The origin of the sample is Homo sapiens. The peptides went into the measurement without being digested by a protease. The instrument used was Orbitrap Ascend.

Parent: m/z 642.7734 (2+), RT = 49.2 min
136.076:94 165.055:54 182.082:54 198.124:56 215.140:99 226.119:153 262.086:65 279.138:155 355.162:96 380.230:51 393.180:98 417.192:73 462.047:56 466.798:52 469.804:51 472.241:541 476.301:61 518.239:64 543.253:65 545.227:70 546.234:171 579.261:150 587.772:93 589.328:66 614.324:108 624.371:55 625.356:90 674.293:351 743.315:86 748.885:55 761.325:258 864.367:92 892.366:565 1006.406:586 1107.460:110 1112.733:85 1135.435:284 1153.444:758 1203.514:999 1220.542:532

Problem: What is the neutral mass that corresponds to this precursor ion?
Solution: 1283.532 Da, from (m/z − 1.00728) × 2.

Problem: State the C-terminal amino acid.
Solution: Leucine or isoleucine (L/I)

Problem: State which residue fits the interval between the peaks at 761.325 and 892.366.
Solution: Observed difference: 131.041. Matching residue: methionine (M). Residue mass: 131.040.

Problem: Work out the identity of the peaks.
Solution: {"y2": 279.14, "y3": 393.18, "b3": 417.19, "b4": 546.23, "b5": 674.29, "b6": 761.33, "b7": 892.37, "b8": 1006.41, "b9": 1153.44, "y2-CH4SO": 215.14, "b6-H2O": 743.32, "b9-H2O": 1135.44, "a4": 518.24, "a7": 864.37, "internal-NM[Oxidation]": 262.09}

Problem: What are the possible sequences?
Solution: REMEQSMNM[Oxidation]L [0.99]